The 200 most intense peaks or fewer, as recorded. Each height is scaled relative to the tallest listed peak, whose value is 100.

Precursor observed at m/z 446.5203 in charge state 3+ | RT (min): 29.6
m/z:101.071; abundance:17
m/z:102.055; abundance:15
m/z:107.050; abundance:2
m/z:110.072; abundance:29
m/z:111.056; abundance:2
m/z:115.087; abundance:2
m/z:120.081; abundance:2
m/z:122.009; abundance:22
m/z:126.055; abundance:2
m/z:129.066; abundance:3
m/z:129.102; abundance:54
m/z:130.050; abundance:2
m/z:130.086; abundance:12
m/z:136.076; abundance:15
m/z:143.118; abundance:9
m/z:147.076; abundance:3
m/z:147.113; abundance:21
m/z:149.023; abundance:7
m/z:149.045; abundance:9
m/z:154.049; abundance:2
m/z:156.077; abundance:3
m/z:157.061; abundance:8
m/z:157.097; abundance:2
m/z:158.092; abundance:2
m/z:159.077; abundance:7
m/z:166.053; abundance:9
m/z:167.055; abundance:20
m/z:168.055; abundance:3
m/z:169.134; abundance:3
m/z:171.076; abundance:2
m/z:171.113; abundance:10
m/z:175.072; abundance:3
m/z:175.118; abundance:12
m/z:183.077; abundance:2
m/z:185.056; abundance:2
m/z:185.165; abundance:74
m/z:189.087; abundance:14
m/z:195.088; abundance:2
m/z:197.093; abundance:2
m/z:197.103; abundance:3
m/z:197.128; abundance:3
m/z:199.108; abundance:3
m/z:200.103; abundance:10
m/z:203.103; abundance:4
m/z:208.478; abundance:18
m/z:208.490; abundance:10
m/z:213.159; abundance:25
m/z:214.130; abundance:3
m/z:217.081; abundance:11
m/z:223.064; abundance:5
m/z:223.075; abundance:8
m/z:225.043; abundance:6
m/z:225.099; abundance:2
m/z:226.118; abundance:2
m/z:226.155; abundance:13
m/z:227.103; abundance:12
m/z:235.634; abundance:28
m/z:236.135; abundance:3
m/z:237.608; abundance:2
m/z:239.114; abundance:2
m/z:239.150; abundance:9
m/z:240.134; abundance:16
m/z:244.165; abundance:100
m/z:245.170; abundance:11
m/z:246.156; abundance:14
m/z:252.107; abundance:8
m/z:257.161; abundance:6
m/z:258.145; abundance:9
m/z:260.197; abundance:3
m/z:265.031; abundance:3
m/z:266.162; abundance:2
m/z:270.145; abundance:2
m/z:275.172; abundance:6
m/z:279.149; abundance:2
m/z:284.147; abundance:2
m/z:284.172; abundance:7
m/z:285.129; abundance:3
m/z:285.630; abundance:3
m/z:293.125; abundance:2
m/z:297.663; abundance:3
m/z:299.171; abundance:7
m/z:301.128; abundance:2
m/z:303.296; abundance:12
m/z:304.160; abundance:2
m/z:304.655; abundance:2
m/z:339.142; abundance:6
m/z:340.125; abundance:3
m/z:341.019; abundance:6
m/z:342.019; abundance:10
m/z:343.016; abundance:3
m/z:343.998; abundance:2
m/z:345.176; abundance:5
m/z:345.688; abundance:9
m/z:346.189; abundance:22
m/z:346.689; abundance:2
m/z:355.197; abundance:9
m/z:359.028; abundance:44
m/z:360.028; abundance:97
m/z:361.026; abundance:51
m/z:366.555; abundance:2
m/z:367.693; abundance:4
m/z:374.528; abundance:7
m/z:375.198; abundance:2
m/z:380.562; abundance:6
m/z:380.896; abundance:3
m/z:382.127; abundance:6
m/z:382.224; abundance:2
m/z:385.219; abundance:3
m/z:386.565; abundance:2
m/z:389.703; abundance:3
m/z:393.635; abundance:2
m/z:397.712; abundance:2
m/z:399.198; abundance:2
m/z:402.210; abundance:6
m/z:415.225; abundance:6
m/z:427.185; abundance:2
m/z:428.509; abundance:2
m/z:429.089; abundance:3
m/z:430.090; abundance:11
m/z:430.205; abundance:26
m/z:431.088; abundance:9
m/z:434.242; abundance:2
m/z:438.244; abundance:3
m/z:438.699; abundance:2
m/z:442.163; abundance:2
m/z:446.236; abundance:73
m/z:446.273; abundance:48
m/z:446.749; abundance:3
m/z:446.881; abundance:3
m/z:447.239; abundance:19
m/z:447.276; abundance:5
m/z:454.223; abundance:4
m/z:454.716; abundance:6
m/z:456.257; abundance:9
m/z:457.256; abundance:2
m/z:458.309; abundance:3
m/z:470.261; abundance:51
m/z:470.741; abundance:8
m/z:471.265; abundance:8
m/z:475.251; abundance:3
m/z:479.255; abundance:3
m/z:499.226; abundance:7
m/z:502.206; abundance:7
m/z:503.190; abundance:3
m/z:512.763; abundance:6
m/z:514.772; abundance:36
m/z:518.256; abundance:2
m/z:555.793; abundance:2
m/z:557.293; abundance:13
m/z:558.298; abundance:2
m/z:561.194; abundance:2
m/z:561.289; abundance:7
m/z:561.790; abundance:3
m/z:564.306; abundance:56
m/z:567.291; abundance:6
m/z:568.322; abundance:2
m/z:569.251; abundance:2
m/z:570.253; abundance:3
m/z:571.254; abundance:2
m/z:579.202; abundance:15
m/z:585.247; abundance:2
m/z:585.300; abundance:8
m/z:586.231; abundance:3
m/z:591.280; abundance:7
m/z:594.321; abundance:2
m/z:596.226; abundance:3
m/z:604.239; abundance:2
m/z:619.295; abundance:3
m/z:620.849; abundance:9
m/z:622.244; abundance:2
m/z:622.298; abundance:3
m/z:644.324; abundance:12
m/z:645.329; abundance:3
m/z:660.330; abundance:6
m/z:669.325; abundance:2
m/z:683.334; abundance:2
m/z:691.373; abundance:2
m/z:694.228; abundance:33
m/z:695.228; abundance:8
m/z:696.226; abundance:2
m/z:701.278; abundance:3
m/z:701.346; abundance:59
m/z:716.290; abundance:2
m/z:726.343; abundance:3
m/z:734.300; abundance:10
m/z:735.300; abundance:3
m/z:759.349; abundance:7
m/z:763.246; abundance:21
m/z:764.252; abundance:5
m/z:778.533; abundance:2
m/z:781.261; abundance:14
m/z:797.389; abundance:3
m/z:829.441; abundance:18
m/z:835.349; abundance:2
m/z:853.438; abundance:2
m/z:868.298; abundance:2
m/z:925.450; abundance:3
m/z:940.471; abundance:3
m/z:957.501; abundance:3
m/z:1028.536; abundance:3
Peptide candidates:
1. GRSEC[+45.9877]DSSPEPK (confident, 99%)
Formula: C51H84N16O22S2
Theoretical neutral mass: 1336.5388 Da
Precursor mass error: +0.2 ppm
Intensity explained: 27%
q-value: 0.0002
From protein: Serine/arginine repetitive matrix protein 2 (Srrm2, Q8BTI8)
Taxon: Mus musculus
Peak annotations: imm(E) at 102.06, y1-H2O at 129.10, y1-NH3 at 130.09, y1 at 147.11, b2-NH3 at 197.10, b2 at 214.13, y2-H2O at 226.16, y4++ at 235.63, y4++ 13C at 236.14, y2 at 244.17, y2 13C at 245.17, y5-H2O++ at 270.15, y5++ at 279.15, y3-H2O at 355.20, b7-H2O++ at 382.13, a4 at 402.21, b4 at 430.21, y4 at 470.26, y4 13C at 471.27, y5 at 557.29, y5 13C at 558.30, b5-H2O at 561.19, b5 at 579.20, b11++ at 596.23, y6 at 644.32, y6 13C at 645.33, b6 at 694.23, b6 13C at 695.23, b6 13C2 at 696.23, y7 at 759.35, b7-H2O at 763.25, b7-H2O 13C at 764.25, b7 at 781.26, b8 at 868.30
Another precursor seems to contribute: VIVAQKPEAEQK [z=3] - b2 at 213.16, y2 at 275.17, y4 at 475.25, y6 at 701.35, y7 at 829.44, y8 at 957.50, y9 at 1028.54

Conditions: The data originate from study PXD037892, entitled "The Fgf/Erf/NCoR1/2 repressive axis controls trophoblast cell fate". Organism(s): Mus musculus. Experimental condition: strain: TSGFP trophoblast stem cell line; material: trophoblast stem cells; genotype: Tbl1x-3xFlag overexpression; treatment: PD0325901; dose: 3 µM; extract: anti-FLAG co-immunoprecipitation of nuclear extract, on-bead digest; method: Q Exactive HF. Proteolysis was carried out with trypsin. Ion dissociation was performed by HCD.